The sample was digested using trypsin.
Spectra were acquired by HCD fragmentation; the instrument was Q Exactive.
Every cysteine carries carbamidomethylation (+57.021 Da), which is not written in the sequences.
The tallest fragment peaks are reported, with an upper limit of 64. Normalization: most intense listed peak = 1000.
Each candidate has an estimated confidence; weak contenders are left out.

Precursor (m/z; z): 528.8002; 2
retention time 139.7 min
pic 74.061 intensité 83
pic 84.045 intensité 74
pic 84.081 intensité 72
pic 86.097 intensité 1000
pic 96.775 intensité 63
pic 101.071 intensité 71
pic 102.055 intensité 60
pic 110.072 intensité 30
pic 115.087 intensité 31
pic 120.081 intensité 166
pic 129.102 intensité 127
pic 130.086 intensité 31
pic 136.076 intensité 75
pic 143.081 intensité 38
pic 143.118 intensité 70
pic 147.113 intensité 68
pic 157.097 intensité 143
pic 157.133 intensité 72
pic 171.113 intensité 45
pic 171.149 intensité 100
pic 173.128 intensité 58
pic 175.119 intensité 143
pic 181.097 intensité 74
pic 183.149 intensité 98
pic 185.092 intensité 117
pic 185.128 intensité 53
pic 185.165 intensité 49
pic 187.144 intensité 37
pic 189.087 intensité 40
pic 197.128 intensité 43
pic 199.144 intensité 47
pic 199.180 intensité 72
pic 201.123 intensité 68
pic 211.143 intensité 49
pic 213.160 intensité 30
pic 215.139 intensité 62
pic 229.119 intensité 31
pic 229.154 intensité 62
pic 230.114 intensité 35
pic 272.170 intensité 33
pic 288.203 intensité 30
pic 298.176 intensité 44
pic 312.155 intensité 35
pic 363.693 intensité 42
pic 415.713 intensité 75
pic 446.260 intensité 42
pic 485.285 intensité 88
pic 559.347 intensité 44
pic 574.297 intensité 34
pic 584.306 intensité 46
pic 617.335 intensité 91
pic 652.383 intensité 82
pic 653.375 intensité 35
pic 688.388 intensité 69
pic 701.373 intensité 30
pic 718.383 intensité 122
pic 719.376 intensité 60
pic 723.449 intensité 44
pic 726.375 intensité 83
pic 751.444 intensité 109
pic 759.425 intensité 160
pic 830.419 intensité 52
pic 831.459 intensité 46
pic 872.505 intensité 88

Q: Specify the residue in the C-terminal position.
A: K = lysine.

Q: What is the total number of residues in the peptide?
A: Length: 10 residues.

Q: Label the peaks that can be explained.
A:
147.113	y1 +K
446.260	y4 +AID
559.347	y5 +L
688.388	y6 +E
759.425	y7 +A
872.505	y8 +L
485.285	y9^2+ +P
185.092	b2 +SP
298.176	b3 +L
129.102	y1-18
130.086	y1-17
157.097	a2
84.045	immonium E-18
84.081	immonium K-17
86.097	immonium L/I
102.055	immonium E

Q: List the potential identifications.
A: SPLAELAIDK 99%

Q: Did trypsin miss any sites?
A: Missed sites: 0.

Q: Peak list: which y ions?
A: y1, y4, y5, y6, y7, y8 and y9.

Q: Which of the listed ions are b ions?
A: b2 and b3.